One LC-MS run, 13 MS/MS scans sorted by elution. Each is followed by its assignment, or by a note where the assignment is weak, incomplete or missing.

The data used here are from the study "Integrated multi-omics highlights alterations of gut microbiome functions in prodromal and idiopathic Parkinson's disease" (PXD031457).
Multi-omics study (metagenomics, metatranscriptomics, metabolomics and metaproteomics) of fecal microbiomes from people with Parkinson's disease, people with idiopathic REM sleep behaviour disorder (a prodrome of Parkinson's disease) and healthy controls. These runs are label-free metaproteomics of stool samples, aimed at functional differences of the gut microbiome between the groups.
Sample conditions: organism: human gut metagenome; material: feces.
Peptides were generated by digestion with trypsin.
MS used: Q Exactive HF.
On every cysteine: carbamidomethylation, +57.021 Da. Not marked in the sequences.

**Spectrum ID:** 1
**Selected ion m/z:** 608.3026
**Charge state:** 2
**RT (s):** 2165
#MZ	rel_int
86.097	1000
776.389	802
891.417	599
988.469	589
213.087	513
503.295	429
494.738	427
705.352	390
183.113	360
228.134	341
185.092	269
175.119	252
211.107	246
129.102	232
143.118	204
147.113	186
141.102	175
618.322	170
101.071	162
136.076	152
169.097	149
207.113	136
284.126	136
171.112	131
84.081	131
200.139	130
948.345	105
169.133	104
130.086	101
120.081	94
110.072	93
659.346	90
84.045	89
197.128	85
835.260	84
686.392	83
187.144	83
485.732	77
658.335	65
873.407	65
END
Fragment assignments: y1 = 175.119; y4 = 503.295; y5 = 618.322; y6 = 705.352; y7 = 776.389; y8 = 891.417; y9 = 988.469; y9++ = 494.738; b2 = 228.134; y8-H2O = 873.407; y9-H2O++ = 485.732; b2-NH3 = 211.107; a2 = 200.139; int(PD-CO) = 185.092; int(PD) = 213.087; int(PDA) = 284.126; imm L/I = 86.097
Peptide call: LNPDASDTNIR (99%)

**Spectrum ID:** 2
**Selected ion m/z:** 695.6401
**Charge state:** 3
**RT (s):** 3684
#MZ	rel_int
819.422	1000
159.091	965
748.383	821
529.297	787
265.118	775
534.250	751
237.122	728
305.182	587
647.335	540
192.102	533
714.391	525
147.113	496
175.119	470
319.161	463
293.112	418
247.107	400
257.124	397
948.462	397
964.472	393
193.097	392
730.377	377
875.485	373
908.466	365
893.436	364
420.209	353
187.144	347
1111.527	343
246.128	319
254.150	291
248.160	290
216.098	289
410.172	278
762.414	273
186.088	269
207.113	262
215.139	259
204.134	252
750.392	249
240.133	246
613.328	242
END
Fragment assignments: y1 = 147.113; y2 = 248.160; y3 = 305.182; y4 = 420.209; y5 = 534.250; y6 = 647.335; y7 = 748.383; y8 = 819.422; y9 = 948.462; y10 = 1111.527; y7-H2O = 730.377; b2-H2O = 240.133; int(TL-CO) = 187.144; int(TL) = 215.139; int(EY-CO) = 265.118; int(EY) = 293.112; imm W = 159.091
Peptide call: EKDN[Deamidated]GNWEYEATLNDGTK (75%); else EKDNGN[Deamidated]WEYEATLNDGTK (15%)

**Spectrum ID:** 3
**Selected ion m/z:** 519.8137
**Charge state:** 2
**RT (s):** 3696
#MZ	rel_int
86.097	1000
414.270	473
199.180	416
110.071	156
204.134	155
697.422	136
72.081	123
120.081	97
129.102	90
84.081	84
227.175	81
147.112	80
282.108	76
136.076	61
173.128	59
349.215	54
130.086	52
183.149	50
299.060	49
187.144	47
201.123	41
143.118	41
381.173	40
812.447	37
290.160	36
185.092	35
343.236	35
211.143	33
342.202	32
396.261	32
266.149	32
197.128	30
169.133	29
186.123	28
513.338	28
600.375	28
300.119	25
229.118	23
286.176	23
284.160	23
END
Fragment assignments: y1 = 147.112; y2 = 204.134; y4 = 414.270; y5 = 513.338; y6 = 600.375; y7 = 697.422; y7++ = 349.215; y8 = 812.447; b2 = 227.175; b3 = 342.202; y1-H2O = 129.102; y1-NH3 = 130.086; y2-H2O = 186.123; y4-H2O = 396.261; a2 = 199.180; int(VP-CO) = 169.133; int(PI-CO) = 183.149; int(PS) = 185.092; int(VP) = 197.128; int(ID-CO) = 201.123; int(PI) = 211.143; int(ID) = 229.118; int(PSV-H2O) = 266.149; int(DPS-H2O) = 282.108; int(PSV) = 284.160; int(DPS) = 300.119; imm V = 72.081; imm K-NH3 = 84.081; imm L/I = 86.097
Peptide call: IIDPSVPIGK (99%)

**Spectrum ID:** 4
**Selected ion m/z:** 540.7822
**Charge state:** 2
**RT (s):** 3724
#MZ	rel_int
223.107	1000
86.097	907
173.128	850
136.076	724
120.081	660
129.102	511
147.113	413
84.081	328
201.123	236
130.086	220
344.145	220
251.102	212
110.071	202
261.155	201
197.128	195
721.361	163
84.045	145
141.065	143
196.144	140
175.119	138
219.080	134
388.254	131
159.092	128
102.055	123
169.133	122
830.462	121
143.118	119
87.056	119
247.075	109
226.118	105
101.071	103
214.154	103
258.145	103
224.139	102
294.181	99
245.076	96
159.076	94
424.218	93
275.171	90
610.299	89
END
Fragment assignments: y1 = 147.113; y2 = 275.171; y3 = 388.254; y7 = 830.462; b2 = 251.102; y1-H2O = 129.102; y1-NH3 = 130.086; y2-NH3 = 258.145; a2 = 223.107; int(DE) = 245.076; int(VDE) = 344.145; imm E-H2O = 84.045; imm K-NH3 = 84.081; imm L/I = 86.097; imm Q = 101.071; imm E = 102.055; imm Y = 136.076
Peptide call: SYVDEVLQK (98%)

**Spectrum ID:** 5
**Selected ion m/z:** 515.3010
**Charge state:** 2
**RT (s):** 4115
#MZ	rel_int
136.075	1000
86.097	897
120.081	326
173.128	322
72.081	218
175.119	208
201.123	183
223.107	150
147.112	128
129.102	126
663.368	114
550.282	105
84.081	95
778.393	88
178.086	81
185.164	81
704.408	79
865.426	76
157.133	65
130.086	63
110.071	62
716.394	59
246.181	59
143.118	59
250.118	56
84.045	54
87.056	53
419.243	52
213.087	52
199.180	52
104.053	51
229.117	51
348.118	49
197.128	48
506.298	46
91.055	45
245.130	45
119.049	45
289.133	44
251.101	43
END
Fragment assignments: y1 = 147.112; y2 = 246.181; y7 = 716.394; b2 = 201.123; y1-H2O = 129.102; y1-NH3 = 130.086; a2 = 173.128; prec-H2O++ = 506.298; imm V = 72.081; imm K-NH3 = 84.081; imm L/I = 86.097; imm N = 87.056
Peptide call: SLLANVADVK (80%)

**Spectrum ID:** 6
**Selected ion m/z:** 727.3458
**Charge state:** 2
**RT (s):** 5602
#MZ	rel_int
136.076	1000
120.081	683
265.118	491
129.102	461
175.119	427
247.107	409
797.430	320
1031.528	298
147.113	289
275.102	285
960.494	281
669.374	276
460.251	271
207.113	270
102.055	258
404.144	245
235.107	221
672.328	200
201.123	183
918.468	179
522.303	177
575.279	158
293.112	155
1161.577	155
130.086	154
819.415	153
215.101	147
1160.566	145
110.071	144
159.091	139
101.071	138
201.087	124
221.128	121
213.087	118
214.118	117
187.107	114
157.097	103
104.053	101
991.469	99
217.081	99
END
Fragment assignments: y1 = 175.119; y4 = 522.303; y5 = 669.374; y6 = 797.430; y7 = 960.494; y8 = 1031.528; y9 = 1160.566; b2 = 293.112; b2-H2O = 275.102; b3-H2O = 404.144; a1 = 102.055; a2 = 265.118; int(EA) = 201.087; int(AY-CO) = 207.113; int(AY) = 235.107; imm Q = 101.071; imm F = 120.081; imm Y = 136.076; y9 13C = 1161.577
Peptide call: EYEAYQFSFIR as its M+1 isotope (99%)

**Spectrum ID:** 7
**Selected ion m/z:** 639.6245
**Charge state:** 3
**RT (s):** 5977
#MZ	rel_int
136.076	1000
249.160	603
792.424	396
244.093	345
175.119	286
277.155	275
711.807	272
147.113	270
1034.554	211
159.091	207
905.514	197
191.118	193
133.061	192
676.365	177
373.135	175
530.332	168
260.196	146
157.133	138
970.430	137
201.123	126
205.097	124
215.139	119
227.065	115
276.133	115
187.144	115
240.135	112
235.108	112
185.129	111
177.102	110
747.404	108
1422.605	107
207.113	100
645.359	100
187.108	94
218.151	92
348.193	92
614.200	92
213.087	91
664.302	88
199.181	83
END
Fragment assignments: y1 = 147.113; y2 = 260.196; y12 = 1422.605; y12++ = 711.807; b2 = 277.155; b3 = 348.193; a2 = 249.160; imm Y = 136.076; imm W = 159.091
Peptide call: IYAFPDANNCPWGELK, carrying a sodium ion in place of a proton (+21.982 Da) at an undetermined site (40%)

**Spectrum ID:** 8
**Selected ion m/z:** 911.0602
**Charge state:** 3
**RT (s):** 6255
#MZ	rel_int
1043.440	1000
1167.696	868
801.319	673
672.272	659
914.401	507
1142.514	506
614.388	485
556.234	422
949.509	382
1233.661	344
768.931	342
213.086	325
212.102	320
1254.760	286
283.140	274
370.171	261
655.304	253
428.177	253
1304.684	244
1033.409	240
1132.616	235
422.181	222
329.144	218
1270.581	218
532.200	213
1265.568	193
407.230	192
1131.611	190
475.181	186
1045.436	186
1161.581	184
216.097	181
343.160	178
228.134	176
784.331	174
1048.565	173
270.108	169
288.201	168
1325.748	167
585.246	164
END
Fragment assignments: y3 = 422.181; y4 = 585.246; y5 = 672.272; y6 = 801.319; y7 = 914.401; y8 = 1043.440; y9 = 1142.514; y10 = 1270.581; b3 = 270.108; b5 = 532.200; b9 = 1033.409; int(PDSQ) = 428.177; int(PDFD) = 475.181; int(PDSQQ) = 556.234; int(PDSQQV) = 655.304
Peptide call: GPDFDWDSIPDSQQVEIESYCSR as its M+1 isotope (99%)

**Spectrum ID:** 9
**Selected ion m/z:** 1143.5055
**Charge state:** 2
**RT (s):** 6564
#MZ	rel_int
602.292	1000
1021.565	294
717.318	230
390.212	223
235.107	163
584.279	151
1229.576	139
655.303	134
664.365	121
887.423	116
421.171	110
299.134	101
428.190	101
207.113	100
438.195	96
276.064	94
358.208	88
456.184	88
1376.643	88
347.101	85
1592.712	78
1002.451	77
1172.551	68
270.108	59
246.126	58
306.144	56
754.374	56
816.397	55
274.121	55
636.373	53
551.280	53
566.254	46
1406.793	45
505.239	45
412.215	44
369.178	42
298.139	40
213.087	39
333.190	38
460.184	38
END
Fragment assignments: y2 = 333.190; y3 = 390.212; y4 = 505.239; y5 = 602.292; y6 = 717.318; y8 = 887.423; y9 = 1002.451; y11 = 1172.551; y12 = 1229.576; y13 = 1376.643; y15 = 1592.712; b2 = 235.107; b3 = 306.144; b4 = 421.171; y5-H2O = 584.279; a2 = 207.113; int(DP) = 213.087; int(CL-CO) = 246.126; int(PDG) = 270.108; int(CL) = 274.121; int(N[Deamidated]C) = 276.064; int(AN[Deamidated]C) = 347.101; int(PDGW) = 456.184; int(AN[Deamidated]CL) = 460.184
Peptide call: YAAN[Deamidated]CLSEFGGLDAVDPDGWK (99%)

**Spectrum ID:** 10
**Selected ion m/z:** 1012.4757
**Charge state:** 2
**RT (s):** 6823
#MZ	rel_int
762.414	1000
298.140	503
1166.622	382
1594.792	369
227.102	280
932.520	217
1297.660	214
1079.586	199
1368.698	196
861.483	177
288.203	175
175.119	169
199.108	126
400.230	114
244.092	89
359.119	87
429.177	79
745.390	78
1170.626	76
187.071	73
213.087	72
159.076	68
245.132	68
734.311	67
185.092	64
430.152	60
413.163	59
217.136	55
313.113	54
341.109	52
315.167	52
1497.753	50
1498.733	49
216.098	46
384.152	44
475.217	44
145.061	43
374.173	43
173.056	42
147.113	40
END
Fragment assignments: y1 = 175.119; y2 = 288.203; y6 = 762.414; y7 = 861.483; y8 = 932.520; y9 = 1079.586; y10 = 1166.622; y11 = 1297.660; y12 = 1368.698; y14 = 1594.792; b2 = 187.071; b4 = 359.119; b5 = 430.152; y6-NH3 = 745.390; b4-H2O = 341.109; a2 = 159.076; int(N[Deamidated]G-CO) = 145.061; int(N[Deamidated]G) = 173.056; int(PE-CO) = 199.108; int(PE) = 227.102; int(AN[Deamidated]G) = 244.092; int(APE) = 298.140; int(PEAM) = 429.177; int(PFTE) = 475.217
Peptide call: DAN[Deamidated]GAPEAMSFAVPFTELR (98%)

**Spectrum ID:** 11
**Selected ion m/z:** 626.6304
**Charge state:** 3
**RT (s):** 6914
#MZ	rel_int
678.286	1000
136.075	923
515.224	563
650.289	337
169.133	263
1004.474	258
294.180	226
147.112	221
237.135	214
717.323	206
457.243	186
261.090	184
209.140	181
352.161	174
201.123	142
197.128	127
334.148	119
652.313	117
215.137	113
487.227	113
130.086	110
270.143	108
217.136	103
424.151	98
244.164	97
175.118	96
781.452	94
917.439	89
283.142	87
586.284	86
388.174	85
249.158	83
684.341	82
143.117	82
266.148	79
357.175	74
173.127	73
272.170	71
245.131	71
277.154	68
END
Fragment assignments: y1 = 147.112; y2 = 294.180; y3 = 457.243; y4 = 586.284; y5 = 717.323; y7 = 917.439; y8 = 1004.474; b2 = 237.135; b3 = 352.161; b4 = 515.224; b5 = 678.286; b6++ = 388.174; y1-NH3 = 130.086; y2-NH3 = 277.154; b3-H2O = 334.148; a2 = 209.140; a4 = 487.227; a5 = 650.289; int(PV-CO) = 169.133; int(SL-CO) = 173.127; int(PV) = 197.128; int(SL) = 201.123; int(LM-CO) = 217.136; int(LM) = 245.131; int(ME) = 261.090; int(MEY) = 424.151; imm Y = 136.075
Peptide call: HVDYYPVSSLMEYFK (99%)

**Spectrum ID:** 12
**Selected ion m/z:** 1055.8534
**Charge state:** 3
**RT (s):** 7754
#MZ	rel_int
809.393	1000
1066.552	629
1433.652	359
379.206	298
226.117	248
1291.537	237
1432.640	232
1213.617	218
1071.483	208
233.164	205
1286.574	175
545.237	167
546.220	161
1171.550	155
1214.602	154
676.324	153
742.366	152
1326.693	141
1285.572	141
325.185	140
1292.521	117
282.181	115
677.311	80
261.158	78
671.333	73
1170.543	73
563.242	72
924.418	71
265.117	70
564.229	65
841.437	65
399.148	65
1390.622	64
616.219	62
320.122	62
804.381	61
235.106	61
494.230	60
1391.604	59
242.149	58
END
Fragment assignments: y5 = 671.333; y6 = 742.366; y7 = 841.437; y9 = 1066.552; y10 = 1213.617; y11 = 1326.693; b5 = 563.242; b6 = 676.324; b7 = 804.381; b11 = 1291.537; b12 = 1390.622; b5-H2O = 545.237; b5-NH3 = 546.220; int(PQV) = 325.185
Peptide call: EAAQYIQQDEDVLTYALFPQVATEFFK as its M+1 isotope (90%)

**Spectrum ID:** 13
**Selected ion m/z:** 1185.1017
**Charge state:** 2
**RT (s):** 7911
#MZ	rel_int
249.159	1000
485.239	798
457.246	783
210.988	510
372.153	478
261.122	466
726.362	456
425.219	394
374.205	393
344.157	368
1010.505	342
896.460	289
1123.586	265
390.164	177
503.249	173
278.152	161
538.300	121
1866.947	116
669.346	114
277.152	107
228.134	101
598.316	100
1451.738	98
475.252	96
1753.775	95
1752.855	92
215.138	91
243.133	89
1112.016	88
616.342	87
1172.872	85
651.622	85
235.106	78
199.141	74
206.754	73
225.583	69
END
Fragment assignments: y2 = 278.152; y3 = 425.219; y4 = 538.300; y5 = 669.346; y6 = 726.362; y8 = 896.460; y9 = 1010.505; y10 = 1123.586; y13 = 1451.738; y16 = 1752.855; b3 = 390.164; b4 = 503.249; b5 = 616.342; y2-NH3 = 261.122; b3-H2O = 372.153; b4-H2O = 485.239; b5-H2O = 598.316; a4 = 475.252; int(LN) = 228.134; int(YI-CO) = 249.159; int(YI) = 277.152; int(PYI) = 374.205
Peptide call: EPYILATENDVLNGLGMLFMK as its M+1 isotope (99%)